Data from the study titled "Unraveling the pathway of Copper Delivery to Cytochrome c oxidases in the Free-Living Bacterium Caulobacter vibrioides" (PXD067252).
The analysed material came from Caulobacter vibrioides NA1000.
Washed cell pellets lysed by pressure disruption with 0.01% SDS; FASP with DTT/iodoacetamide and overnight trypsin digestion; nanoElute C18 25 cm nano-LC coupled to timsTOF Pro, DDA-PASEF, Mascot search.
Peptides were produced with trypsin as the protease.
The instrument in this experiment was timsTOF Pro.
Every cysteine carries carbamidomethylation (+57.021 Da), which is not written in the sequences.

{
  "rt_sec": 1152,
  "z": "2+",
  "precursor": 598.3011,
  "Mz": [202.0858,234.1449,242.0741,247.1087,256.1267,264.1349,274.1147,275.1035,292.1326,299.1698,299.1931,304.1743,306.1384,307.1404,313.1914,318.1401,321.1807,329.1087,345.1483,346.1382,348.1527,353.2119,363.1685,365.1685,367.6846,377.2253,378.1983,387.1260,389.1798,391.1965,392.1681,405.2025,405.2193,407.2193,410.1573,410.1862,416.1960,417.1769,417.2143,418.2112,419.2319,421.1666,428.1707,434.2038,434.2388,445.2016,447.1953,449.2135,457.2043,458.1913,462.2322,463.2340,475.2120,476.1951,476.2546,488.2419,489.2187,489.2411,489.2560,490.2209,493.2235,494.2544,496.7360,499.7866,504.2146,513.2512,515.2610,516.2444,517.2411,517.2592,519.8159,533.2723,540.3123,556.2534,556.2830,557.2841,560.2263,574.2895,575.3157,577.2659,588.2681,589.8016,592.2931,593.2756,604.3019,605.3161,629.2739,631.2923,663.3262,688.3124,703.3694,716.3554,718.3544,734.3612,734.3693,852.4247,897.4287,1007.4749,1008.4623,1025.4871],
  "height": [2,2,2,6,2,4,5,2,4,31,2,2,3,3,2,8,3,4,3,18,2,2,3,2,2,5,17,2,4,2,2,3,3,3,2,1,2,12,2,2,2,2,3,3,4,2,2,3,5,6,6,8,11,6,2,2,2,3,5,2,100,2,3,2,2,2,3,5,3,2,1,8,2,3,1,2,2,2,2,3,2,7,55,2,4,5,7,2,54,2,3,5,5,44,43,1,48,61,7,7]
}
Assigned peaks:
| m/z | ion |
|---|---|
| 234.1449 | y2 |
| 321.1807 | y3 |
| 378.1983 | y4 |
| 493.2235 | y5 |
| 592.2931 | y6 |
| 663.3262 | y7 |
| 734.3693 | y8 |
| 367.6846 | y8++ |
| 897.4287 | y9 |
| 449.2135 | y9++ |
| 1025.4871 | y10 |
| 513.2512 | y10++ |
| 299.1698 | b3 |
| 462.2322 | b4 |
| 533.2723 | b5 |
| 604.3019 | b6 |
| 703.3694 | b7 |
| 475.2120 | y5-H2O |
| 476.1951 | y5-NH3 |
| 574.2895 | y6-H2O |
| 716.3554 | y8-H2O |
| 1007.4749 | y10-H2O |
| 1008.4623 | y10-NH3 |
| 445.2016 | b4-NH3 |
| 515.2610 | b5-H2O |
| 516.2444 | b5-NH3 |
| 434.2388 | a4 |
| 391.1965 | internal VQY |
| 434.2038 | internal QYAA |
Ranking: {"AVQYAAVN[+0.9840]GSSK": "high, 99%"}
PTMs: deamidation on N8
Precursor error: -0.4 ppm
Matched intensity: 65%
Backbone bonds with an ion: 9 of 11
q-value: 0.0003
Neutral mass: 1194.588 Da